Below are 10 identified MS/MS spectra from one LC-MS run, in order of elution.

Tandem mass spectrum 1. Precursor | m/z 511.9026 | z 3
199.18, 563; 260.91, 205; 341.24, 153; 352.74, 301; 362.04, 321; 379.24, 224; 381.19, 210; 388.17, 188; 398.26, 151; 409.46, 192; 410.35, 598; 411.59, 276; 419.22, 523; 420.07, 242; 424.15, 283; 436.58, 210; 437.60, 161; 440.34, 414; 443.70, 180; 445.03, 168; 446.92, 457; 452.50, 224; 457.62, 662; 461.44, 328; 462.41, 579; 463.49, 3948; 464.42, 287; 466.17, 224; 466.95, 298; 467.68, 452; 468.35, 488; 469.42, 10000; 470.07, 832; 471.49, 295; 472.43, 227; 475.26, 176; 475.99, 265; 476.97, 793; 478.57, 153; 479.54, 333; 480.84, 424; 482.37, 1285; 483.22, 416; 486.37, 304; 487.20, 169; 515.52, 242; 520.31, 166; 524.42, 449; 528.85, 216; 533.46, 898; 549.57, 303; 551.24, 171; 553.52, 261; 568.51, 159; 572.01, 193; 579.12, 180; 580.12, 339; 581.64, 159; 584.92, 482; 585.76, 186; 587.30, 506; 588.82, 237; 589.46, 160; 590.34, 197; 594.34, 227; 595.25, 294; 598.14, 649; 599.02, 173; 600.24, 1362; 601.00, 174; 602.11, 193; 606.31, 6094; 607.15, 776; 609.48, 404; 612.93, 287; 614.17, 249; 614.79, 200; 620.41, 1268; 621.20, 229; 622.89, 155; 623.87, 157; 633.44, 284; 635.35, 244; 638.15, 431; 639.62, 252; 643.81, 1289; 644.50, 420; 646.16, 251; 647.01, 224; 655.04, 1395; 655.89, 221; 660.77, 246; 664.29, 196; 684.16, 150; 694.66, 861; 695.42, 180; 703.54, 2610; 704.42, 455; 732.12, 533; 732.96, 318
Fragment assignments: y5 (635.35); y9++ (533.46); y11++ +NE (655.04); y12++ +P (703.54); b13+++ (463.49); y13-H2O+++ (482.37); y12+++ or b5 (469.42); b13++ or y12-H2O++ (694.66)
Sequence: AGPNELDDSDHHVK
Confidence: 0.99
Elemental formula: C63H96N20O25
Order taken from the database: A1-G2, N4-E5, L6-S9, D10-V13

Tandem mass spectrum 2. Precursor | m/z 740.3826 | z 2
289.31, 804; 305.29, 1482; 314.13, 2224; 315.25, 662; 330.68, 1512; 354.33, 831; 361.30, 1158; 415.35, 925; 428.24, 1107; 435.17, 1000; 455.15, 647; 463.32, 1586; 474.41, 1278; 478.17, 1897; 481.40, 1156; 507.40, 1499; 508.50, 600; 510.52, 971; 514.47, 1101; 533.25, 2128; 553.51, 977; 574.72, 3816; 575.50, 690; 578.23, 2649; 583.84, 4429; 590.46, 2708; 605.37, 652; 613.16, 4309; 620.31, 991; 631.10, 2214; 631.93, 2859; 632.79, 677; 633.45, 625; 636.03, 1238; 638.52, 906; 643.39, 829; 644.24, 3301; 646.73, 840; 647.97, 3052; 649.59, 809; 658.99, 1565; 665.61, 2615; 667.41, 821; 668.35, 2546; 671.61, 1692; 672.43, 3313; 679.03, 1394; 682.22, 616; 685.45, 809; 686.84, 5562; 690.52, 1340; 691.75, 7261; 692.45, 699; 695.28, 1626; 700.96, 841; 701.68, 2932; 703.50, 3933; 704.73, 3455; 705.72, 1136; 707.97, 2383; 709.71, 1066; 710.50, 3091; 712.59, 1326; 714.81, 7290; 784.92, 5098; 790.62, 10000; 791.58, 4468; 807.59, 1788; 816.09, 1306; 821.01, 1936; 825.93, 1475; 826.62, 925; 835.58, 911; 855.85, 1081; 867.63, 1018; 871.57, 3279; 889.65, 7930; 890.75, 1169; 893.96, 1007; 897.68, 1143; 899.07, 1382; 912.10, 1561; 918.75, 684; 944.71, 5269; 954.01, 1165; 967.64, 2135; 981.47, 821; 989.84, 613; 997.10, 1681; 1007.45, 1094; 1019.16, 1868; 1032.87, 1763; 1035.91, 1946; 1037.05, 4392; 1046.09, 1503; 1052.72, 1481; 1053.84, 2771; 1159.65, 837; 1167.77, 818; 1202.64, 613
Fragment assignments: y2 +NR (289.31); y4 +GK (474.41); y7 +GTA (703.50); y8 +S (790.62); y9 +V (889.65); y10 +Y (1052.72); y12++ +EL (647.97); b4 (428.24); b6 +YV (690.52); b6-H2O (672.43); b9-NH3 (918.75); y8 13C (791.58); y9 13C (890.75)
Sequence: GQELYVSGTAGKNR
Confidence: 0.99
Elemental formula: C62H102N20O22
Order taken from the database: G1-Q2, E3-L4, G8-A10, G11-K12, N13-R14

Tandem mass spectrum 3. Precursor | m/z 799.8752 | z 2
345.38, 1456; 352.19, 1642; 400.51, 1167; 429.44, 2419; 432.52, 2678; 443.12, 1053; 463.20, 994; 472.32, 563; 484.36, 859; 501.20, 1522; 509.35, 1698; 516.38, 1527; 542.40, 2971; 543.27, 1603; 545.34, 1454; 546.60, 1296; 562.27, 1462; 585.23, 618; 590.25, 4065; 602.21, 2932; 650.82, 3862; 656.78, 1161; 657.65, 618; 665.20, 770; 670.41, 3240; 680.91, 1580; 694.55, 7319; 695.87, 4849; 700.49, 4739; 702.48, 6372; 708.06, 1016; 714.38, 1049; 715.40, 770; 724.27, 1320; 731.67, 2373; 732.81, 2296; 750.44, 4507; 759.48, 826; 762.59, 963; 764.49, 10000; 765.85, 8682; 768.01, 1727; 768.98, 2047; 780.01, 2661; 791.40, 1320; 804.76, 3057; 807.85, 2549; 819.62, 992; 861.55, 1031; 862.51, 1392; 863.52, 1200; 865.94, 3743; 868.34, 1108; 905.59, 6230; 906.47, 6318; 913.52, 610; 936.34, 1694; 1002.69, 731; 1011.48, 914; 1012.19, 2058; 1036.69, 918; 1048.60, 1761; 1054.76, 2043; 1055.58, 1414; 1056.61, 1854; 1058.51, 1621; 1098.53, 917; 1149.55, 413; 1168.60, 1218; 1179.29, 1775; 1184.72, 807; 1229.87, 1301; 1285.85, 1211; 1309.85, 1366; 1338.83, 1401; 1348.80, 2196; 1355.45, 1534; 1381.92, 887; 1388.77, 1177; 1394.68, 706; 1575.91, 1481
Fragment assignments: y4 (432.52); y6 +FD (694.55); y9++ +TGD (484.36); y10 +S (1054.76); b3 +SRT (345.38); b5 +AE (545.34); b9 (905.59); y10-H2O (1036.69); y13-NH3 (1338.83); b11-H2O (1149.55); y10 13C (1055.58)
Sequence: SRTAESTGDFDAVSR
Confidence: 0.90
Elemental formula: C64H103N21O27
Order taken from the database: S1-T3, A4-E5, T7-D9, F10-D11, A12-R15

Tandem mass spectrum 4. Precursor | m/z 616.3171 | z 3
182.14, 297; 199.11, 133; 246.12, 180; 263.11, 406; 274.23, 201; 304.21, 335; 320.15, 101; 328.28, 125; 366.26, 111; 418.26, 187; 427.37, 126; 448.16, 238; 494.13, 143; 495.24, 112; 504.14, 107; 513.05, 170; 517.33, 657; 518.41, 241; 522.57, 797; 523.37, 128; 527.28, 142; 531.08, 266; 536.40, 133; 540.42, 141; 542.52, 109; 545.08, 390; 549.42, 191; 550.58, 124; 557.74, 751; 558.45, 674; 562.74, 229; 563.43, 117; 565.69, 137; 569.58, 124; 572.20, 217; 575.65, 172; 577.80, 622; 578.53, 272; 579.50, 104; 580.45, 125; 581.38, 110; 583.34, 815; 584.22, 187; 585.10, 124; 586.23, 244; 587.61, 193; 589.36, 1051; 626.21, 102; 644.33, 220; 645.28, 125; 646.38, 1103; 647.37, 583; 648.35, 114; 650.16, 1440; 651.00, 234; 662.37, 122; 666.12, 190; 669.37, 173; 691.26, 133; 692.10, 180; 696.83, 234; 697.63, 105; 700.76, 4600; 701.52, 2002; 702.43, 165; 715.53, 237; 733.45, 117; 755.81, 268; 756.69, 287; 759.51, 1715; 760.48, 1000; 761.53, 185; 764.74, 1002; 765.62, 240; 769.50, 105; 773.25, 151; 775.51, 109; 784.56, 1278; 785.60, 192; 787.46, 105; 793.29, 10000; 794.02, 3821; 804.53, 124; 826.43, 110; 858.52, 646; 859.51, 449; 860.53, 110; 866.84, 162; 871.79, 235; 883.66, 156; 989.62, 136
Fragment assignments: y2 +ER (304.21); y4 +VN (517.33); y5 +E (646.38); y6 +L (759.51); y7 +V (858.52); y9++ +GK (522.57); y12++ +IAA (650.16); y13++ +T (700.76); y14++ +Q (764.74); y15++ +G (793.29); b2 +DM(ox) (263.11); b4 +GQ (448.16); b14++ (715.53); b6-H2O (644.33); y4 13C (518.41); y5 13C (647.37); y6 13C (760.48); y7 13C (859.51)
Sequence: DM(ox)GQTIAAGKVLEVNER
Confidence: 0.99
Elemental formula: C76H131N23O28S
Order taken from the database: D1-M2, I6-A8, G9-K10, E16-R17

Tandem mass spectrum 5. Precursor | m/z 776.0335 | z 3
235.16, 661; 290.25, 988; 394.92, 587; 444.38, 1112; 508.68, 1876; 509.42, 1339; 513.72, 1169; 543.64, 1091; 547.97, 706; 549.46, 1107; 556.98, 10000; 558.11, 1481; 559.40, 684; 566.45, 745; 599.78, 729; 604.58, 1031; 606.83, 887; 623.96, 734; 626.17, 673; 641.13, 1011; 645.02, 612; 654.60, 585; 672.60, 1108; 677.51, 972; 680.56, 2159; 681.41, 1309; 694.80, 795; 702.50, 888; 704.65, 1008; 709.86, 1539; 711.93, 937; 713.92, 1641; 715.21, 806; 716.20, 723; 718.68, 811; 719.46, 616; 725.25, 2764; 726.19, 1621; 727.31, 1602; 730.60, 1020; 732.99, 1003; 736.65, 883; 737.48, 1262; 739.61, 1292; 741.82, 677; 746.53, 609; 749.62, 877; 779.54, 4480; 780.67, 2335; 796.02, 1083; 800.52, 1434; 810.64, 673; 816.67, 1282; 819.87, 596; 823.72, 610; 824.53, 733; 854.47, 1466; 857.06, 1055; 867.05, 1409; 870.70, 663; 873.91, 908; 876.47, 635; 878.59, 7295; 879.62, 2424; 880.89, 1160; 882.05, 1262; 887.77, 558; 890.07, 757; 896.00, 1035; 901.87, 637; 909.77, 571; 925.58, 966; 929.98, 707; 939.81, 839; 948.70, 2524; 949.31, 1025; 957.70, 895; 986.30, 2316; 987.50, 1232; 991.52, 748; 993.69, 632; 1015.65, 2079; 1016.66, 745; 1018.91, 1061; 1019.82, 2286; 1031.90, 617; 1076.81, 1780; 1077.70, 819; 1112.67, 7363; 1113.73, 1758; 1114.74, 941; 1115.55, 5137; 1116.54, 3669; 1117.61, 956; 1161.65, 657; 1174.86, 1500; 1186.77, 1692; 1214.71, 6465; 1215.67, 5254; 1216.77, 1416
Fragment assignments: y2 +DR (290.25); y4 +FE (566.45); y5 +N (680.56); y6 +V (779.54); y7 +V (878.59); y8 +H (1015.65); y9 +P (1112.67); y9++ (556.98); b6 (800.52); b9 +GEE (1115.55); b10 +V (1214.71); b12++ +PH (725.25); b18++ (1076.81); y9-H2O++ (547.97); y6 13C (780.67); y7 13C (879.62); y8 13C (1016.66); y9 13C (1113.73); b9 13C (1116.54); b10 13C (1215.67)
Sequence: AERWEQGEEVPHVVNFEDR
Confidence: 0.99
Elemental formula: C101H148N30O34
Order taken from the database: A1-Q6, G7-E9, F16-E17

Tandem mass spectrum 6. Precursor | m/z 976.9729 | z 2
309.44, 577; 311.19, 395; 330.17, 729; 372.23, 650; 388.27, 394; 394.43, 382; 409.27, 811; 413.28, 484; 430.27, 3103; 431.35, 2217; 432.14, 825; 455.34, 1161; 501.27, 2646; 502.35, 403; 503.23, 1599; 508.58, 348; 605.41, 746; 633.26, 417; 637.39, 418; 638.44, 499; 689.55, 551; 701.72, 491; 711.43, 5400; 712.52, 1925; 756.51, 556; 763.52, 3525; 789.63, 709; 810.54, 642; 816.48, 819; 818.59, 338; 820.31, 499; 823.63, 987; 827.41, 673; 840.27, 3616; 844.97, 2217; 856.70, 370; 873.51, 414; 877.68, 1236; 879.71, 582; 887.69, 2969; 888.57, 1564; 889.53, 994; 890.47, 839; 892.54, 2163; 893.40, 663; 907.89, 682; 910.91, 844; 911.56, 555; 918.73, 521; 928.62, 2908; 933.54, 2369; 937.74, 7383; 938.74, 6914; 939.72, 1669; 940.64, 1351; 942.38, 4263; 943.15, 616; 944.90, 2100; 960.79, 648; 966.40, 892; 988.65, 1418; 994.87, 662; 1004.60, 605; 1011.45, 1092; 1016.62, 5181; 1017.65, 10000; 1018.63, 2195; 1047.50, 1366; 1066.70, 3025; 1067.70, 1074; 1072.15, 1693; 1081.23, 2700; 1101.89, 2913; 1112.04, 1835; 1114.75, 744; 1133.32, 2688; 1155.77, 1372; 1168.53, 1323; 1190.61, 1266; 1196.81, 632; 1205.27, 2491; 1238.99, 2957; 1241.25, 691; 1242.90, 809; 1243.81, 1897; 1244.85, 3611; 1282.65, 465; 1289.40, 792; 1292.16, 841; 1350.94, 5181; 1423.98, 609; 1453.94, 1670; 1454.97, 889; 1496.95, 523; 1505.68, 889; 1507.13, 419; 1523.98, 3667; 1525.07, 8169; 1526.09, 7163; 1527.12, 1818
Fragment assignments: y4 (430.27); y5 +A (501.27); y7 +PL (711.43); y8 +E (840.27); y9 +P (937.74); y10 +E (1066.70); b8 (816.48); b9 +A (887.69); b10 +E (1016.62); b12 +PE (1242.90); b15 +PLA (1523.98); y4-NH3 (413.28); b4-H2O (311.19); a5 (372.23); a10 (988.65); y5 13C (502.35); y7 13C (712.52); b9 13C (888.57); y10 13C (1067.70)
Sequence: GITGAMREAEPEPLAPQAD
Confidence: 0.99
Elemental formula: C82H133N23O30S
Order taken from the database: G1-E8, P13-L14, P16-D19

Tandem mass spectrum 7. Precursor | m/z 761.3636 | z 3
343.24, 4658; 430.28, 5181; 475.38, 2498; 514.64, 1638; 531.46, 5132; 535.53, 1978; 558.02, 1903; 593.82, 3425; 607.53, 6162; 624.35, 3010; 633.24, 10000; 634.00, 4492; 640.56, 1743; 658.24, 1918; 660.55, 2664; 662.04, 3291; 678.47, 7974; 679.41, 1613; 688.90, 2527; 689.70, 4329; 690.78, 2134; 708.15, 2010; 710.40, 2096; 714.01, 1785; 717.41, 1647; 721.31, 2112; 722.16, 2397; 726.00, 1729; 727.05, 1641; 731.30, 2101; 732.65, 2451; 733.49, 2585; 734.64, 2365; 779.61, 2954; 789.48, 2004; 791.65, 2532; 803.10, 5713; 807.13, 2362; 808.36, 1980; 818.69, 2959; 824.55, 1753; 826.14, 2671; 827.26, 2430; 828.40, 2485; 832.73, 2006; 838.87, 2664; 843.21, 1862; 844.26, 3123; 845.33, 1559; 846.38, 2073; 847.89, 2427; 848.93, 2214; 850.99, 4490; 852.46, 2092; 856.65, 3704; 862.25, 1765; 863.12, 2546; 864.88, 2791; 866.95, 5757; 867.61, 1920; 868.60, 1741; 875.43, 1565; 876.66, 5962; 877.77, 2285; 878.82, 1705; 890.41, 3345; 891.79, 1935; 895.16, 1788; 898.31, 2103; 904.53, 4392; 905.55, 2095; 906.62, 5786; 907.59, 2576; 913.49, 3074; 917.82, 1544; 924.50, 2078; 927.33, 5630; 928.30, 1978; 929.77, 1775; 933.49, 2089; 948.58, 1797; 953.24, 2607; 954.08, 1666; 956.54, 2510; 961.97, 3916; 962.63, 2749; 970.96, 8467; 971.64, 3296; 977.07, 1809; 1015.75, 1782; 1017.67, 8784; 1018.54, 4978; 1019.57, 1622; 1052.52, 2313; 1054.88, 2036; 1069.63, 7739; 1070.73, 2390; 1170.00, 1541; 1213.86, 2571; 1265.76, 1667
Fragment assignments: y3 +PAR (343.24); y4 +S (430.28); y5 +T (531.46); y6 +M(ox) (678.47); y7 +L (791.65); y8 +D (906.62); y9 +Y (1069.63); y9++ (535.53); y11 +PV (1265.76); b7 (789.48); b8 +D (904.53); b9 +L (1017.67); b10++ +P (558.02); b11++ +V (607.53); b12++ +Y (688.90); b14++ +DL (803.10); b15++ +M(ox) (876.66); b16++ +T (927.33); b19++ +SPA (1054.88); y6 13C (679.41); b8 13C (905.55); y8 13C (907.59); b9 13C (1018.54); y9 13C (1070.73)
Sequence: GDTDRMLDLPVYDLM(ox)TSPAR
Confidence: 0.99
Elemental formula: C96H156N26O34S2
Order taken from the database: G1-L7, P18-A19

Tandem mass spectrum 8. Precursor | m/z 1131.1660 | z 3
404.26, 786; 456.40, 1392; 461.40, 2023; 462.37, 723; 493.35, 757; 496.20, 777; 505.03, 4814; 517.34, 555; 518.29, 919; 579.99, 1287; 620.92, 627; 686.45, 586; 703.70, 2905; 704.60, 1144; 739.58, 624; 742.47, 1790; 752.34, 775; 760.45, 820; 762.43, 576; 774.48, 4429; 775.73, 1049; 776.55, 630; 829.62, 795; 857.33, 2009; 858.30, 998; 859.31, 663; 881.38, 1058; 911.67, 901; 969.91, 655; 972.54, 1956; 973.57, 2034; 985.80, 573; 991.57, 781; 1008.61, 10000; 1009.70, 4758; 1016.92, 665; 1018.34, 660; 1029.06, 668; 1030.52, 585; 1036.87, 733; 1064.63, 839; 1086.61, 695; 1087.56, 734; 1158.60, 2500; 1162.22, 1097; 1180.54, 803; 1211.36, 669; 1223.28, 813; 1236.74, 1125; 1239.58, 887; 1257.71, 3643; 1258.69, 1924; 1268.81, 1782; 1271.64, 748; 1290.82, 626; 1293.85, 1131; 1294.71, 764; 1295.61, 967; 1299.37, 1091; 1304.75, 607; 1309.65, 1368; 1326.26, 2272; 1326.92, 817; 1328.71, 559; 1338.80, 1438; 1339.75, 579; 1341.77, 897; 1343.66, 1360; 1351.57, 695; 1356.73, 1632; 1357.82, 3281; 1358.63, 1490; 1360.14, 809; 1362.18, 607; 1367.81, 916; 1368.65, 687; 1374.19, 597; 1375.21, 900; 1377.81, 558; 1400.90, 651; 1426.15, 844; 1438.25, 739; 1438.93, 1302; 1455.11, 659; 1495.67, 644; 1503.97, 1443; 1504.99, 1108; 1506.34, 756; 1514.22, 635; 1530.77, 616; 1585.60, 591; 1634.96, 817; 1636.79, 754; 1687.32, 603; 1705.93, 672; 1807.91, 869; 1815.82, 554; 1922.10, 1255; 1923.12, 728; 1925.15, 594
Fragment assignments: y4 (404.26); y5 +I (517.34); y7 +GE (703.70); y8 +A (774.48); y9 +H (911.67); y9++ (456.40); y10 +P (1008.61); y10++ (505.03); y13 +SM(ox)D (1357.82); b6 (742.47); b7 +D (857.33); b8 +D (972.54); b10 +GE (1158.60); b10++ (579.99); b11 +V (1257.71); b12 +V (1356.73); b13 +F (1503.97); b14 +M (1634.96); b15 +A (1705.93); b17 +TD (1922.10); b18++ +I (1018.34); b23++ (1309.65); b26++ +AGE (1438.25); y7-NH3 (686.45); b11-H2O (1239.58); b12-H2O (1338.80); a12 (1328.71); y7 13C (704.60); b7 13C (858.30); y10 13C (1009.70); b11 13C (1258.69); y13 13C (1358.63); b13 13C (1504.99); b17 13C (1923.12)
Sequence: (pyro)-QMREVDDDGEVVFMATDISM(ox)DPHAGEIATGR
Confidence: 0.85
Close rivals: (pyro)-QMREVDDDGEVVFM(ox)ATDISMDPHAGEIATGR - 0.15
Elemental formula: C140H219N39O53S3
Order taken from the database: Q1-D6, G9-E10, T16-D17, S19-D21, G25-E26, A28-R31

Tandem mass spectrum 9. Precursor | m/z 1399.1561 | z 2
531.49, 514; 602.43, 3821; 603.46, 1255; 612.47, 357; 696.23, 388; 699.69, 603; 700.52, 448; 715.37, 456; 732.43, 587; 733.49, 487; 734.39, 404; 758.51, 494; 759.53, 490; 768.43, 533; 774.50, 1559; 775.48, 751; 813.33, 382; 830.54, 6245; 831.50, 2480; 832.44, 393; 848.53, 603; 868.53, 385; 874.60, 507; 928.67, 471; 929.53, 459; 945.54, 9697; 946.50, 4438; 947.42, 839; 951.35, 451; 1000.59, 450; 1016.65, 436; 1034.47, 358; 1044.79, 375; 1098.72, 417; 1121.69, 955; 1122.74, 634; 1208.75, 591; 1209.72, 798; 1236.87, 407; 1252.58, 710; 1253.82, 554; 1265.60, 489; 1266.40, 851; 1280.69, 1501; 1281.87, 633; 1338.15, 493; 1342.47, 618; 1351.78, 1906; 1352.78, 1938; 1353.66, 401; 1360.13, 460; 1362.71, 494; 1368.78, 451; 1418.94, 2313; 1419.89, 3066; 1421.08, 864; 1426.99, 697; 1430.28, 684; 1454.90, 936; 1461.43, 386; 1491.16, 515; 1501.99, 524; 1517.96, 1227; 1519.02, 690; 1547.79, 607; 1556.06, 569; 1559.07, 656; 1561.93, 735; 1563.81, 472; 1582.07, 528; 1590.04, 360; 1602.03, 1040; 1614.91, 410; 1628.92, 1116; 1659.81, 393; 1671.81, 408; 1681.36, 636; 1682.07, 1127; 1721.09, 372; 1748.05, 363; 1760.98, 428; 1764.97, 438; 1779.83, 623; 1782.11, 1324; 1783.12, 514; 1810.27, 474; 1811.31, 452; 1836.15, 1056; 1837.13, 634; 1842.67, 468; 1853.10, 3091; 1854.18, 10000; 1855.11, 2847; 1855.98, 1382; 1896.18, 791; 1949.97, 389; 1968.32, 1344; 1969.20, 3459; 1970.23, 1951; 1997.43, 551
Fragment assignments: y5 (602.43); y7 +GD (774.50); y10 +AFE (1121.69); y11 +S (1208.75); y13 +PI (1418.94); y14 +V (1517.96); y16 +TY (1782.11); y17 +A (1853.10); b6 (715.37); b7 +D (830.54); b8 +D (945.54); b9 +A (1016.65); b11 +TY (1280.69); b14 +VPI (1590.04); b16 +SA (1748.05); y16-NH3 (1764.97); b8-NH3 (928.67); b12-NH3 (1362.71); a12 (1351.78); a14 (1561.93); y5 13C (603.46); y7 13C (775.48); b7 13C (831.50); b8 13C (946.50); y10 13C (1122.74); b11 13C (1281.87); y14 13C (1519.02); y16 13C (1783.12)
Sequence: (pyro)-QVRFNSDDATYVPISAFEGDNIAER
Confidence: 0.90
Elemental formula: C122H181N33O43
Order taken from the database: Q1-S6, T10-Y11, P13-I14, F17-E18, G19-D20, N21-R25

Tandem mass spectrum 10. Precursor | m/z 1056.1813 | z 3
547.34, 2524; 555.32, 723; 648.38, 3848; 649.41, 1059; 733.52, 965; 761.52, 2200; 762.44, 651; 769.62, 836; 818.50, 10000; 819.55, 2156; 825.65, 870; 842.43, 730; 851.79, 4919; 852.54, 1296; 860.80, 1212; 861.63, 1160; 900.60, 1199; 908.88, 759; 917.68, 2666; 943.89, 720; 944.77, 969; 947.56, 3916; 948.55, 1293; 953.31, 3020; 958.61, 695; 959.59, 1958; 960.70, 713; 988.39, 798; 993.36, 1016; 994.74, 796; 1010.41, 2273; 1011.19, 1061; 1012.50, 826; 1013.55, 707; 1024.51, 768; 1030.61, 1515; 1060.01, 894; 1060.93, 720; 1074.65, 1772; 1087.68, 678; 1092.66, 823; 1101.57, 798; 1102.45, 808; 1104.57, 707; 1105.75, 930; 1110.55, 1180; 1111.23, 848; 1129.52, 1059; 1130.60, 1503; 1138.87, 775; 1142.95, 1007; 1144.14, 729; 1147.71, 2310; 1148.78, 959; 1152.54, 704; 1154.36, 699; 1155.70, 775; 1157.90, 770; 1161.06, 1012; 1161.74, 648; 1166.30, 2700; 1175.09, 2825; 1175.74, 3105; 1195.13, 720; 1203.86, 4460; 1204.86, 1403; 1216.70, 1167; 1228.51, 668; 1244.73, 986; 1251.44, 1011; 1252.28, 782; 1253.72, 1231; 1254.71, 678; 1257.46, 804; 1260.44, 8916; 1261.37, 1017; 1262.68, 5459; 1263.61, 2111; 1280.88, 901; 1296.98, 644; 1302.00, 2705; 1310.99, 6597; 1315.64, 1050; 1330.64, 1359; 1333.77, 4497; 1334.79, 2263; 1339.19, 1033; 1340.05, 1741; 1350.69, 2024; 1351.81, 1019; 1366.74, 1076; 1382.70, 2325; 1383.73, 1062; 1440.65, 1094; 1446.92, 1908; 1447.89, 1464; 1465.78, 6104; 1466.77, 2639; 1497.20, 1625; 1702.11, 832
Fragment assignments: y5 (547.34); y6 +T (648.38); y7 +L (761.52); y8 +G (818.50); y9 +E (947.56); y11 +VT (1147.71); y12 +D (1262.68); y13 +A (1333.77); y14 +I (1446.92); y17++ +PSA (851.79); y21++ (1104.57); y22++ +I (1161.06); b8 (959.59); b9 +D (1074.65); b11 +EF (1350.69); b12 +D (1465.78); b12++ (733.52); b14++ +PS (825.65); b16++ +AI (917.68); b17++ +A (953.31); b19++ +DV (1060.01); b20++ +T (1110.55); b21++ +E (1175.09); b22++ +G (1203.86); b23++ +L (1260.44); b24++ +T (1310.99); b25++ +G (1339.19); b26++ +S (1382.70); y10-H2O (1030.61); y11-NH3 (1130.60); y12-H2O (1244.73); b20-H2O++ (1101.57); b21-H2O++ (1166.30); y6 13C (649.41); y7 13C (762.44); y8 13C (819.55); y9 13C (948.55); b8 13C (960.70); y11 13C (1148.78); y12 13C (1263.61); y13 13C (1334.79); b11 13C (1351.81); y14 13C (1447.89); b12 13C (1466.77)
Sequence: VITNRM(ox)DIDEFDPSAIADVTEGLTGSDLR
Confidence: 0.99
Elemental formula: C133H216N36O51S
Order taken from the database: V1-D7, E10-F11, P13-S14, D27-R29

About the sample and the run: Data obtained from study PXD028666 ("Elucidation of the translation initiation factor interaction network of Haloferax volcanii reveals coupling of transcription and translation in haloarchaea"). Sample: Haloferax volcanii. Nickel-chelating Sepharose affinity eluates dialyzed, trypsin digested, C18 desalted; nanoLC on 50 cm C18 column, Orbitrap Velos Pro, data-dependent CID or HCD MS/MS; Proteome Discoverer SEQUEST search. Sample conditions: material: cytoplasmic extract, nickel affinity eluate; extract: His6-tag co-affinity isolation, tryptic digest. The peptides result from digestion with trypsin. Note that the data were acquired on LTQ Orbitrap Velos with CID fragmentation. Fragment tolerance: 0.5 m/z.